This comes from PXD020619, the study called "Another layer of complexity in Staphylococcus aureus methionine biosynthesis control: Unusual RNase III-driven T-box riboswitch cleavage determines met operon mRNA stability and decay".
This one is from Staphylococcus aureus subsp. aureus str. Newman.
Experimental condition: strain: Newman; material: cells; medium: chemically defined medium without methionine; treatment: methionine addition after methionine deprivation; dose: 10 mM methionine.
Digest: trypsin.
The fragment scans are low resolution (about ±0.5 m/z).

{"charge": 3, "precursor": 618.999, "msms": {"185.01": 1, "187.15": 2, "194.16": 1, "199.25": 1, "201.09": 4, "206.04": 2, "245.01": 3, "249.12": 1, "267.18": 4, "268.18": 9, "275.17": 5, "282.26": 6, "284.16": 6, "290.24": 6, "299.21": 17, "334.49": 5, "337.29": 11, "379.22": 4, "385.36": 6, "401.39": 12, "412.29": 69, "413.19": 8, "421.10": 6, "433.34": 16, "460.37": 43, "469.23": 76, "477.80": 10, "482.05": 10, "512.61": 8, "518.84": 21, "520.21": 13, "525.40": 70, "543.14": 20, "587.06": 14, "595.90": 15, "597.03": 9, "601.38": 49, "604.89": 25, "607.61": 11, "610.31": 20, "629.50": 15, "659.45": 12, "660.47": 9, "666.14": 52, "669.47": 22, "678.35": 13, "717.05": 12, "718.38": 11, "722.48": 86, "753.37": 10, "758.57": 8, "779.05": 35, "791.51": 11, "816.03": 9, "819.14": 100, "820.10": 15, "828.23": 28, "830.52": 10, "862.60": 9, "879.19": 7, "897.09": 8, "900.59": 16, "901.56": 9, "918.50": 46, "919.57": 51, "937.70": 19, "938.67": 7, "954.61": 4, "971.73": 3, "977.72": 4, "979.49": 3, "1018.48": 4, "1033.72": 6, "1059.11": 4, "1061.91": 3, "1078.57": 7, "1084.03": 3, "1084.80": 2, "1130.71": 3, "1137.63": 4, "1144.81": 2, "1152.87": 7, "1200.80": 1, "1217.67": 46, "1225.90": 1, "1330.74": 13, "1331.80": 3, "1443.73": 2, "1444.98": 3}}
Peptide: SIGELFGDVPSDILLNR[Label:13C(6)15N(4)] - confident, 99%
PTMs: a heavy SILAC label on R17; Chemical formula: C76[13C]6H133N17[15N]4O27; Neutral mass: 1853.975 Da; Order not fixed by the main ion series: S1-I2, G3-L5, G7-D8, P10-S11, N16-R17
Fragment assignments:
ion	m/z
b_2	201.09
y_2-NH3	282.26
y_2	299.21
b_8-H2O 2+	401.39
y_3	412.29
y_3 isotope	413.19
y_8 2+	469.23
y_9 2+	518.84
y_4	525.40
y_11-H2O 2+	595.90
y_11 2+	604.89
b_13 2+	666.14
y_12-H2O 2+	669.47
y_12 2+	678.35
b_14 2+	722.48
y_6	753.37
b_15 2+	779.05
y_15-H2O 2+	819.14
y_15 2+	828.23
b_9	918.50
y_8	937.70
y_8 isotope	938.67
b_12	1217.67
b_13	1330.74
b_13 isotope	1331.80
b_14	1443.73